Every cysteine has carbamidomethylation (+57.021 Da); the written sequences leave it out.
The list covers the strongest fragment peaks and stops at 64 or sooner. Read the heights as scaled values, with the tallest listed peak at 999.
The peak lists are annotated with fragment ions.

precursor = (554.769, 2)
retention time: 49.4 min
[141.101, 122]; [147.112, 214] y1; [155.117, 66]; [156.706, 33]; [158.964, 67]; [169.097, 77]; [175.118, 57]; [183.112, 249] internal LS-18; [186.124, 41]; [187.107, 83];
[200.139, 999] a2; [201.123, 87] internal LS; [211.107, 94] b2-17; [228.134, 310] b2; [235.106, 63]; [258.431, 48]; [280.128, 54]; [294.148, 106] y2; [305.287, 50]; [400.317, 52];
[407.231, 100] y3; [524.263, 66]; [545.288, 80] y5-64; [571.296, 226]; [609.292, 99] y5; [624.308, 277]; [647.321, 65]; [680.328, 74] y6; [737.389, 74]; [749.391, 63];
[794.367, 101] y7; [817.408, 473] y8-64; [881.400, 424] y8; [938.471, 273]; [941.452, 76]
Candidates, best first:
#1 NLSNASDLM[Oxidation]K - 0.99
PTMs: oxidation on M9
Chemical formula: C44H77N13O18S
Intensity explained: 64%
Bonds covered: 7 of 9
Stretches of unproven order: N1-L2, S6-D7

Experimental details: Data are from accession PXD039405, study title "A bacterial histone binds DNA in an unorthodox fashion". Sample details: organism: Bdellovibrio bacteriovorus; material: cells; extract: whole cell extract; method: Q Exactive, HCD, 120 min gradient. The proteins had been digested by trypsin. The data were collected using HCD fragmentation.